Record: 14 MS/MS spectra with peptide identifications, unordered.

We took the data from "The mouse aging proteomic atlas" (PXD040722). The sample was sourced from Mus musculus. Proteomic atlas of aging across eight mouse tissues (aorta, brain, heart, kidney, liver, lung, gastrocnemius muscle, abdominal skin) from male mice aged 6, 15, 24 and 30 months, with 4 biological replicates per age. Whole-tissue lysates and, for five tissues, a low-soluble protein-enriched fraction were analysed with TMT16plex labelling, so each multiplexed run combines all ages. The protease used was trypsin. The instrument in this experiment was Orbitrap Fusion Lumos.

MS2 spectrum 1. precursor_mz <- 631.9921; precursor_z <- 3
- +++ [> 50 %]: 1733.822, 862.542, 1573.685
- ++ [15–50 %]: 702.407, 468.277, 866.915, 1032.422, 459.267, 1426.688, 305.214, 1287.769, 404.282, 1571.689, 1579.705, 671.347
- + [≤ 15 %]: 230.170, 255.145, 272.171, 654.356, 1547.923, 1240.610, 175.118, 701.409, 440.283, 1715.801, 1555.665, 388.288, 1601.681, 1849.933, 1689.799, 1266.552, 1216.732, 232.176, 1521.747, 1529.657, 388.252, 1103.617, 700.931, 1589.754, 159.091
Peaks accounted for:
175.118 → y1
272.171 → y2
862.542 → y5
1240.610 → y8
1426.688 → y9
468.277 → b1
654.356 → b2
1032.422 → b5
1521.747 → b7
255.145 → y2-NH3
440.283 → a1
159.091 → imm. W
305.214 → cleaved tag
Best hit: [+304.2071]-YWC[+45.9877]NDGK[+304.2071]TPR (highly likely, 90%)

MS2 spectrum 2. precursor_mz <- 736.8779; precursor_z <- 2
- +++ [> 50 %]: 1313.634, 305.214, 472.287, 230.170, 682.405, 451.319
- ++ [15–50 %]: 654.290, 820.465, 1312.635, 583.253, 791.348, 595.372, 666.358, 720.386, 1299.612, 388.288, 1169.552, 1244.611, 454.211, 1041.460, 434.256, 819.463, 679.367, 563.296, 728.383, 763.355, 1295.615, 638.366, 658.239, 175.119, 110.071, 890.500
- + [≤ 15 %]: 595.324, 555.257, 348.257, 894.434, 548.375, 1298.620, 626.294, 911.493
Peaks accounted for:
451.319 → y1
595.372 → y3
682.405 → y4
819.463 → y5
890.500 → y6
454.211 → b1
583.253 → b2
654.290 → b3
791.348 → b4
555.257 → a2
626.294 → a3
763.355 → a4
110.071 → imm. H
305.214 → cleaved tag
Best hit: [+304.2071]-C[+45.9877]EAHSGSK[+304.2071] (highly likely, 90%)

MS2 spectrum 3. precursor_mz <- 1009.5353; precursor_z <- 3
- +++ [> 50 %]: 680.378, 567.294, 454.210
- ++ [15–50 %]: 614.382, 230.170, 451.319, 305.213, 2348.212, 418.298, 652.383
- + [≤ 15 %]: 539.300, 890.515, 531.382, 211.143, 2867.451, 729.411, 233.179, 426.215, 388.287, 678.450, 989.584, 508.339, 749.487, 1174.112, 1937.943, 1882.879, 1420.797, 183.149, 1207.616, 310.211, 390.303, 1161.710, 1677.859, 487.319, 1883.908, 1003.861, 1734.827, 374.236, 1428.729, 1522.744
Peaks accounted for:
451.319 → y1
614.382 → y2
729.411 → y3
1161.710 → y4
1174.112 → y15++
454.210 → b1
567.294 → b2
680.378 → b3
890.515 → b5
989.584 → b6
426.215 → a1
539.300 → a2
652.383 → a3
1003.861 → prec-NH3+++
183.149 → internal LP-CO
211.143 → internal LP
310.211 → internal PLV
305.213 → cleaved tag
Best hit: [+304.2071]-C[+45.9877]ILPLVTSGDEEEEK[+304.2071]DYK[+304.2071] (highly likely, 90%)

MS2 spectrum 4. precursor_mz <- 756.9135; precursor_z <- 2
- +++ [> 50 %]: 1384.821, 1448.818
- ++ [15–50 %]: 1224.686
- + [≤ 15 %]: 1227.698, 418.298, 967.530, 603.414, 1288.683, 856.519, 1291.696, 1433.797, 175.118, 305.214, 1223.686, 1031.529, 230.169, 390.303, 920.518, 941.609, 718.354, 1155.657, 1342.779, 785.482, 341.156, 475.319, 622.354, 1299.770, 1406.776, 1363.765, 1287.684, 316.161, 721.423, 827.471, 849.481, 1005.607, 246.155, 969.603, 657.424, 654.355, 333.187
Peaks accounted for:
175.118 → y1
246.155 → y2
333.187 → y3
418.298 → b1
475.319 → b2
622.354 → b3
721.423 → b4
849.481 → b5
920.518 → b6
316.161 → y3-NH3
827.471 → y8-CH4SO
1031.529 → y10-CH4SO
657.424 → b4-CH4SO
785.482 → b5-CH4SO
856.519 → b6-CH4SO
969.603 → b7-CH4SO
390.303 → a1
305.214 → cleaved tag
Best hit: [TMTpro]-LGM[Oxidation]VQAIM[Oxidation]SAR (highly likely, 90%)

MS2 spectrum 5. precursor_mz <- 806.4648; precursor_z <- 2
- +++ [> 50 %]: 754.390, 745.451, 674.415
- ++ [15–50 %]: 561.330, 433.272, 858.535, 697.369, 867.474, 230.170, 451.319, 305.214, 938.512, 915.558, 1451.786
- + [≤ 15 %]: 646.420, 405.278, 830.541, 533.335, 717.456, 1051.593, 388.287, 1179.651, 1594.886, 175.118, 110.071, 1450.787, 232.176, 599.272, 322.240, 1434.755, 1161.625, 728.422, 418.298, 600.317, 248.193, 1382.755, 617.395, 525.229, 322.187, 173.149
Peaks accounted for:
451.319 → y1
600.317 → y2
697.369 → y3
754.390 → y4
867.474 → y5
938.512 → y6
1051.593 → y7
1179.651 → y8
433.272 → b1
561.330 → b2
674.415 → b3
745.451 → b4
858.535 → b5
915.558 → b6
728.422 → b4-NH3
405.278 → a1
533.335 → a2
646.420 → a3
717.456 → a4
830.541 → a5
305.214 → cleaved tag
Best hit: [+304.2071]-QQLAIGPC[+45.9877]K[+304.2071] (highly likely, 90%)

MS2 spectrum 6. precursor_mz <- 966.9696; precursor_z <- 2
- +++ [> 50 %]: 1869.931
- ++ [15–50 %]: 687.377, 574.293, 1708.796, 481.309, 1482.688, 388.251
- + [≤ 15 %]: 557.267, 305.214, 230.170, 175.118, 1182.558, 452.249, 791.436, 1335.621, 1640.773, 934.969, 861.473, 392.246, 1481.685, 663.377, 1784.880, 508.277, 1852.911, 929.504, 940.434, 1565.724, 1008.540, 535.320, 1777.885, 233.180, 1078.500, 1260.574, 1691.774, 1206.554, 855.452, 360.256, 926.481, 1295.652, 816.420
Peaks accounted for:
175.118 → y1
574.293 → y5
687.377 → y6
816.420 → y7
929.504 → y8
1078.500 → y9
1206.554 → y10
1481.685 → y12
452.249 → b1
557.267 → y5-NH3
535.320 → b2-CH4SO
663.377 → b3-CH4SO
791.436 → b4-CH4SO
940.434 → b5-CH4SO
1182.558 → b7-CH4SO
934.969 → prec-CH4SO++
305.214 → cleaved tag
Best hit: [+304.2071]-M[+15.9949]FQQC[+45.9877]LELPSQSR (highly likely, 90%)

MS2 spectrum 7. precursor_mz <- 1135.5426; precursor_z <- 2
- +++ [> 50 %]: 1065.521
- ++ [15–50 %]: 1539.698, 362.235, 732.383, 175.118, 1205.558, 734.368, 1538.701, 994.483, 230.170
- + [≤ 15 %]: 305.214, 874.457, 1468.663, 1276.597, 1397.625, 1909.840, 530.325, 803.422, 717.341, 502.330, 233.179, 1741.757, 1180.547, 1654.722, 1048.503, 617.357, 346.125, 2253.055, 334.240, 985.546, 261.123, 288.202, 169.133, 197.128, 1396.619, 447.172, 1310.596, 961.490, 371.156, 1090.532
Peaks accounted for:
175.118 → y1
288.202 → y2
734.368 → y6
994.483 → y8
1065.521 → y9
1180.547 → y10
1396.619 → y12
1538.701 → y14
362.235 → b1
530.325 → b3
617.357 → b4
732.383 → b5
803.422 → b6
874.457 → b7
961.490 → b8
1090.532 → b9
1205.558 → b10
1276.597 → b11
717.341 → y6-NH3
1048.503 → y9-NH3
334.240 → a1
502.330 → a3
169.133 → internal PV-CO
197.128 → internal PV
261.123 → internal PY
346.125 → internal PVC[+45.9877]
371.156 → internal PASD
447.172 → internal PVC[+45.9877]T
305.214 → cleaved tag
Best hit: [+304.2071]-GPASDAASEDAPYPVC[+45.9877]TLR (highly likely, 90%)

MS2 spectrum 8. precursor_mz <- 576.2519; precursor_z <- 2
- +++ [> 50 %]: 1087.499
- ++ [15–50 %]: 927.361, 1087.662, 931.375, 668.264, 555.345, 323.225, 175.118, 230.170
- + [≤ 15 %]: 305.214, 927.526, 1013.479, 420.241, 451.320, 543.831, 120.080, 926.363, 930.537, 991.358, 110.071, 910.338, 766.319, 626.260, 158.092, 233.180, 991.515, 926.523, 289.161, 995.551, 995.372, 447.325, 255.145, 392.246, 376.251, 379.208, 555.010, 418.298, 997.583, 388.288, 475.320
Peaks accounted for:
175.118 → y1
379.208 → y3
420.241 → b1
626.260 → b3
158.092 → y1-NH3
668.264 → y6-CH4SO
766.319 → b5-CH4SO
392.246 → a1
120.080 → imm. F
305.214 → cleaved tag
Best hit: [+304.2071]-DC[+45.9877]GM[+15.9949]GFR (highly likely, 90%)

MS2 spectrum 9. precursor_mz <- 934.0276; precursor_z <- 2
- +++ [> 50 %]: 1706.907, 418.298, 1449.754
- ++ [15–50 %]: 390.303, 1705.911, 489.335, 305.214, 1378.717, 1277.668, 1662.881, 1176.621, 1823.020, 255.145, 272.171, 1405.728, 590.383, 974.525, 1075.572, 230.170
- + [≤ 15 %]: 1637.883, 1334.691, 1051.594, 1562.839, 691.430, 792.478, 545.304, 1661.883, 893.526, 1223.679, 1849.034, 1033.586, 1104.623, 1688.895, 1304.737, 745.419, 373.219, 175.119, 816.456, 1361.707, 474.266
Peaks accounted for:
175.119 → y1
272.171 → y2
373.219 → y3
474.266 → y4
545.304 → y5
745.419 → y7
816.456 → y8
974.525 → y10
1075.572 → y11
1176.621 → y12
1277.668 → y13
1378.717 → y14
1449.754 → y15
418.298 → b1
489.335 → b2
590.383 → b3
691.430 → b4
792.478 → b5
893.526 → b6
1051.594 → b8
1223.679 → b10
255.145 → y2-NH3
1033.586 → b8-H2O
1104.623 → b9-H2O
1304.737 → b11-H2O
390.303 → a1
305.214 → cleaved tag
Best hit: [TMTpro]-IATTTTGTATVATTPR (almost certain, 99%)

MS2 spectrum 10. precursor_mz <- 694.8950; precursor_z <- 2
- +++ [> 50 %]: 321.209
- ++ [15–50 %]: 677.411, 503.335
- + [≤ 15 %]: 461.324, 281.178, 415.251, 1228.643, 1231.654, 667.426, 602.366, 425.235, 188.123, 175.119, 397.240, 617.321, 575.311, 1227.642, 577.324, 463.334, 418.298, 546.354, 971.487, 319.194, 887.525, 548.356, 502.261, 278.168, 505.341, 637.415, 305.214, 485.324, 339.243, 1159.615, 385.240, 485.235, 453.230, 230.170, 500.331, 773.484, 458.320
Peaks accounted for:
175.119 → y1
502.261 → y4
971.487 → y8
418.298 → b1
546.354 → b2
773.484 → b4
887.525 → b5
485.235 → y4-NH3
305.214 → cleaved tag
Best hit: [TMTpro]-IQLNNPTER (highly likely, 90%)

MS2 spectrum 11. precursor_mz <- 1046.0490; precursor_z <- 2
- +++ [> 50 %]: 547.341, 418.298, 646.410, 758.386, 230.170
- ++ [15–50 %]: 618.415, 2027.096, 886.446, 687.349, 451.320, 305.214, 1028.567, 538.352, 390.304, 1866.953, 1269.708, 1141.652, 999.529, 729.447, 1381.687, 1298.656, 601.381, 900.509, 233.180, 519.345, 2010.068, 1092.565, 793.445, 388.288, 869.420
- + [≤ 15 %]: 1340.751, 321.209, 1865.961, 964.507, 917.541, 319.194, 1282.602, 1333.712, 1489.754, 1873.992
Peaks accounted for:
451.320 → y1
538.352 → y2
687.349 → y3
758.386 → y4
886.446 → y5
999.529 → y6
1298.656 → y9
418.298 → b1
547.341 → b2
646.410 → b3
793.445 → b4
964.507 → b6
1092.565 → b7
1333.712 → b9
869.420 → y5-NH3
1381.687 → y10-CH4SO
729.447 → b4-CH4SO
900.509 → b6-CH4SO
1028.567 → b7-CH4SO
1141.652 → b8-CH4SO
1269.708 → b9-CH4SO
1340.751 → b10-CH4SO
1489.754 → b11-CH4SO
390.304 → a1
519.345 → a2
618.415 → a3
305.214 → cleaved tag
Best hit: [+304.2071]-LEVM[+15.9949]GNQLQAC[+45.9877]SK[+304.2071] (highly likely, 90%)

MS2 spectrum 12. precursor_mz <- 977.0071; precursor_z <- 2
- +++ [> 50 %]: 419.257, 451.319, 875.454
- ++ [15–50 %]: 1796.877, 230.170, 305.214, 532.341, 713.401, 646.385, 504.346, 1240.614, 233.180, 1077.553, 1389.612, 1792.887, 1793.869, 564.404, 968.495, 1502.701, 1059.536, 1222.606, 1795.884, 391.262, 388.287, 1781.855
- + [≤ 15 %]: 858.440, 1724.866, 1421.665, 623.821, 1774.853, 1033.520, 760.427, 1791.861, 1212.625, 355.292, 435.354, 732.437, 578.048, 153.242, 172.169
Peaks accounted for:
451.319 → y1
564.404 → y2
713.401 → y3
1421.665 → y9
419.257 → b1
532.341 → b2
646.385 → b3
760.427 → b4
875.454 → b5
1077.553 → b7
1240.614 → b8
1389.612 → b9
1502.701 → b10
1059.536 → b7-H2O
1222.606 → b8-H2O
391.262 → a1
504.346 → a2
732.437 → a4
1212.625 → a8
968.495 → prec-NH3++
305.214 → cleaved tag
Best hit: [+304.2071]-NINNDTTYC[+45.9877]IK[+304.2071] (highly likely, 90%)

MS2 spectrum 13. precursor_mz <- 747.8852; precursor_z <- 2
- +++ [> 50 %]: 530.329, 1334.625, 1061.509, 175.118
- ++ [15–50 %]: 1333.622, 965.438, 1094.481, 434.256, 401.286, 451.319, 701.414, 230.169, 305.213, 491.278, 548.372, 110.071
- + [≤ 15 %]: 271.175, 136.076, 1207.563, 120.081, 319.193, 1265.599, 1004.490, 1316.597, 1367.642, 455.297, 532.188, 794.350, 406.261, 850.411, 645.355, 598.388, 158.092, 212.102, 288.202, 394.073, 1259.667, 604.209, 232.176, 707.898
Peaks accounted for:
175.118 → y1
288.202 → y2
401.286 → y3
530.329 → y4
645.355 → y5
794.350 → y6
1004.490 → y8
1061.509 → y9
434.256 → b1
491.278 → b2
701.414 → b4
850.411 → b5
965.438 → b6
1094.481 → b7
1207.563 → b8
158.092 → y1-NH3
271.175 → y2-NH3
406.261 → a1
394.073 → internal C[+45.9877]DE
604.209 → internal PLC[+45.9877]DE
305.213 → cleaved tag
Best hit: [+304.2071]-EGPLC[+45.9877]DELIR (highly likely, 90%)

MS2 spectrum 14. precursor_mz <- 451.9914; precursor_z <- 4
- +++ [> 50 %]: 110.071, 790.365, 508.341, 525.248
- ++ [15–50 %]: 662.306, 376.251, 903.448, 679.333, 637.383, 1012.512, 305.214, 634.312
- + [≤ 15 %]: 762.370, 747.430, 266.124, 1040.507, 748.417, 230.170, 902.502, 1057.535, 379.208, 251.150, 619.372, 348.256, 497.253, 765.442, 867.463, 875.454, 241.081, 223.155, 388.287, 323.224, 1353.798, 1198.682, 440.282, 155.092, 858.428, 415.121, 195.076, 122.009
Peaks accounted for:
508.341 → y2
637.383 → y3
765.442 → y4
902.502 → y5
376.251 → b1
525.248 → b2
662.306 → b3
790.365 → b4
903.448 → b5
1040.507 → b6
619.372 → y3-H2O
747.430 → y4-H2O
748.417 → y4-NH3
348.256 → a1
497.253 → a2
634.312 → a3
762.370 → a4
875.454 → a5
1012.512 → a6
223.155 → internal LH-CO
251.150 → internal LH
266.124 → internal HQ
379.208 → internal HQL
415.121 → internal C[+45.9877]HQ
110.071 → imm. H
305.214 → cleaved tag
Best hit: [+304.2071]-AC[+45.9877]HQLHQEGK[+304.2071] (highly likely, 90%)